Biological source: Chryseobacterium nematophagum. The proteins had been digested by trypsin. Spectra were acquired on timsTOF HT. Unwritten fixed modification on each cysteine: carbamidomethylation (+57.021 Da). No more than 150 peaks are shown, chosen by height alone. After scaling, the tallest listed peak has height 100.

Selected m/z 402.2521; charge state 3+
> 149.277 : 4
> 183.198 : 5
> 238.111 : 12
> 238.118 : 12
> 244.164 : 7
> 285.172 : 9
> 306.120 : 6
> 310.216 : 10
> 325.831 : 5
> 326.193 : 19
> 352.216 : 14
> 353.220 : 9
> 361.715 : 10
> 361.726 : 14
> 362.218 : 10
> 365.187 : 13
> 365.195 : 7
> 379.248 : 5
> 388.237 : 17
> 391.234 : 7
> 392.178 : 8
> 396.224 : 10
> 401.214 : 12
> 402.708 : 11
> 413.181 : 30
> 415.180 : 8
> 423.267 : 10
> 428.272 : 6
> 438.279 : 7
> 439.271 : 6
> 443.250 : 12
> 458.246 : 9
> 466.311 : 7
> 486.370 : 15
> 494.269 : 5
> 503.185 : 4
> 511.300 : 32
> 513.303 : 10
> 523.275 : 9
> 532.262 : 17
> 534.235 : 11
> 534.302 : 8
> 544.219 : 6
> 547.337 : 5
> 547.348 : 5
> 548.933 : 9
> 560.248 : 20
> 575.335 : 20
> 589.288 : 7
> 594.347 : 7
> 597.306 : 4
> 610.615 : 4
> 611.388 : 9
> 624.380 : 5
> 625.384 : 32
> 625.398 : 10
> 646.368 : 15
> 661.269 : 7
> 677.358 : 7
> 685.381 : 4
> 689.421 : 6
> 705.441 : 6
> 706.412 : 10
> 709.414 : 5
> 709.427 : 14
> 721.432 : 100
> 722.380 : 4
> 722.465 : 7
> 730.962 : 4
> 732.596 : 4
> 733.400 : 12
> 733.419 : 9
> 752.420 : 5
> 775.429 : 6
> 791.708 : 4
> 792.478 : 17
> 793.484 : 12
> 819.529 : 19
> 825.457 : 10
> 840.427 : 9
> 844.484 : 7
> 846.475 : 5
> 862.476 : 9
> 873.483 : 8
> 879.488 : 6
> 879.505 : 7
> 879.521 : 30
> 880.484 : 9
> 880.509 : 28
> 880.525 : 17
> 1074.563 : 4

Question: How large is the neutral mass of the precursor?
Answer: 1203.734 Da [(m/z − 1.00728) × 3].

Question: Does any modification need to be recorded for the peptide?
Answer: No, nothing to report.

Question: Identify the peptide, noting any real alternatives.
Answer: LVLSAPLNIHK (confidence 0.98)

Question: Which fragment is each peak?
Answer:
* 511.300 = y4+
* 624.380 = y5+
* 721.432 = y6+
* 792.478 = y7+
* 879.505 = y8+
* 379.248 = y3-H2O+
* 494.269 = y4-NH3+
* 862.476 = y8-NH3+
* 466.311 = b5-H2O+
* 793.484 = y7+ isotope

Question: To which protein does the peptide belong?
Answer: T9SS C-terminal target domain-containing protein (D1632_17690, A0A3M7L7F5), residues 234 to 244.

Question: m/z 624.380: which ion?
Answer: At m/z 624.380 the ion is y5+, which denotes the last 5 residues (LNIHK), charge 1+.

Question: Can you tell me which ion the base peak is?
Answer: mz=721.432; ion=y6+; description=the last 6 residues (PLNIHK), charge 1+